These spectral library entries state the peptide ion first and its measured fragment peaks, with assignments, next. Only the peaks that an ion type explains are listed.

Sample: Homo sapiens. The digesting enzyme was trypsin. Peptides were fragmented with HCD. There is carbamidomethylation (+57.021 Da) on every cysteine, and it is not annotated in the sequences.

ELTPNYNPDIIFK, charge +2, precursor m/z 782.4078
(212.103,52) = int(PN);(215.139,84) = a2;(225.123,19) = b2-H2O;(243.134,46) = b2;(294.181,36) = y2;
(326.173,34) = b3-H2O;(344.186,11) = b3;(375.168,17) = int(PNY);(407.264,22) = y3;(489.213,30) = int(PNYN);
(520.351,21) = y4;(610.818,35) = y10^2;(661.339,17) = y11^2;(701.293,19) = int(PNYNPD);(732.434,82) = y6;
(814.361,14) = b7-H2O;(846.467,37) = y7;(1009.534,42) = y8;(1123.572,43) = y9;(1220.634,100) = y10
Posterior probability: 0.99